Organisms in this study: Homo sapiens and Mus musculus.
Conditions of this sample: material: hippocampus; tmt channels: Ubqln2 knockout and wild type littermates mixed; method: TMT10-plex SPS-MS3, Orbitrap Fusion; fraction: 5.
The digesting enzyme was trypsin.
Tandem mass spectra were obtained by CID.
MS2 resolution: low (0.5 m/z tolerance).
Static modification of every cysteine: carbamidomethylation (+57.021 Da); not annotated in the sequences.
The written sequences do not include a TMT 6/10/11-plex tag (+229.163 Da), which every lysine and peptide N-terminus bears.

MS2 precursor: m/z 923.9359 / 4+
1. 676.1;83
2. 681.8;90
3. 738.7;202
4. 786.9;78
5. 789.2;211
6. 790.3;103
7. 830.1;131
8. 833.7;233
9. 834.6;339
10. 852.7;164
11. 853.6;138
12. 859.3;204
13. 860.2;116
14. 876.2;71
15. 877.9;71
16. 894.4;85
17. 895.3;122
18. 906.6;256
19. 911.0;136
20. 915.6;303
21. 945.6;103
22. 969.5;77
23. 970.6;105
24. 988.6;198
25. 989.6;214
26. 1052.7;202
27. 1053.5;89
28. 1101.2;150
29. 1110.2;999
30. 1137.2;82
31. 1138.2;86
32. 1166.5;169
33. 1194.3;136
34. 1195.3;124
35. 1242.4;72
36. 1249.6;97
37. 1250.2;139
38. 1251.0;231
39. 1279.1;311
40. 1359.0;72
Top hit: SETEISTCGPALNQSTESSPSIATVCHSEEVR [0.90]
Mods: only the fixed ones | Mass error: +0.0 ppm | From protein: E3 ubiquitin-protein ligase Praja-2 (Pja2, Q80U04) | Residues the ladder does not order: S1-T7, P10-Q14, S15-T16, S18-R32
Fragment annotation:
1. 676.1;83 (none)
2. 681.8;90 (none)
3. 738.7;202 (none)
4. 786.9;78 (none)
5. 789.2;211 (none)
6. 790.3;103 (none)
7. 830.1;131 (y15++)
8. 833.7;233 (none)
9. 834.6;339 (none)
10. 852.7;164 (none)
11. 853.6;138 (none)
12. 859.3;204 (none)
13. 860.2;116 (none)
14. 876.2;71 (none)
15. 877.9;71 (none)
16. 894.4;85 (y16++)
17. 895.3;122 (none)
18. 906.6;256 (none)
19. 911.0;136 (none)
20. 915.6;303 (none)
21. 945.6;103 (none)
22. 969.5;77 (none)
23. 970.6;105 (none)
24. 988.6;198 (y18++)
25. 989.6;214 (none)
26. 1052.7;202 (y19++ or b18-H2O++)
27. 1053.5;89 (none)
28. 1101.2;150 (none)
29. 1110.2;999 (none)
30. 1137.2;82 (none)
31. 1138.2;86 (none)
32. 1166.5;169 (y21++ or a9+)
33. 1194.3;136 (none)
34. 1195.3;124 (none)
35. 1242.4;72 (none)
36. 1249.6;97 (none)
37. 1250.2;139 (y23++)
38. 1251.0;231 (none)
39. 1279.1;311 (y24++)
40. 1359.0;72 (y25++)